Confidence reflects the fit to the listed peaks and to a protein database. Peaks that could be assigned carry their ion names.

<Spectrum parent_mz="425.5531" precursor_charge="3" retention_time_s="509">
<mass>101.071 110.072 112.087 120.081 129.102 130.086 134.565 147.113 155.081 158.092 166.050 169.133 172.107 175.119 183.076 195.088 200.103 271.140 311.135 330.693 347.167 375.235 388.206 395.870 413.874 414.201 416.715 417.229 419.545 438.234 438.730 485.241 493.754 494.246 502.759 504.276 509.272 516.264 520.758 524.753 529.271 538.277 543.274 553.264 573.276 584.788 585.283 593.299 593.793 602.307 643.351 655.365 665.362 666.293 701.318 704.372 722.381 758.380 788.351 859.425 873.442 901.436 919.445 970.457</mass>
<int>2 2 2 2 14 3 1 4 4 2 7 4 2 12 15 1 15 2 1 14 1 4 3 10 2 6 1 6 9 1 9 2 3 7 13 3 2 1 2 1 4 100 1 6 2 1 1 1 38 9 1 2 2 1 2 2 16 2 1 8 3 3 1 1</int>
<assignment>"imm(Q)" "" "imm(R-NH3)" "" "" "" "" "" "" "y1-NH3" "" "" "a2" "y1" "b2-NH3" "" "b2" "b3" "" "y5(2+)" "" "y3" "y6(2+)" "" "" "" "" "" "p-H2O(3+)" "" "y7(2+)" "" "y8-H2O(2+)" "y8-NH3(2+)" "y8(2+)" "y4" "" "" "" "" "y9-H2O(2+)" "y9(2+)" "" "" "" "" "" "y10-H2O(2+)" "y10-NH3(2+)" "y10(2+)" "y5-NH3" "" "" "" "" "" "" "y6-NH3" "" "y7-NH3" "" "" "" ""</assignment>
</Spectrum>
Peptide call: AQAQTDRESLR (firm, 99%)
Molecular formula: C50H87N19O20 | Calculated monoisotopic mass: 1273.6375 Da | Explained intensity: 69% | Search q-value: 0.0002 | Protein match: HLA class I histocompatibility antigen, B alpha chain (HLA-B, P01889)

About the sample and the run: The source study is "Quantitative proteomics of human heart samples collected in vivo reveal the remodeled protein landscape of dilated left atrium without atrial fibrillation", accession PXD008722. Derived from Homo sapiens. Recorded for this sample: material: right atrium biopsy; clinical group: mitral valve regurgitation; fraction: 5. Cleavage enzyme: trypsin. The spectra come from Q Exactive, and fragmentation was by HCD.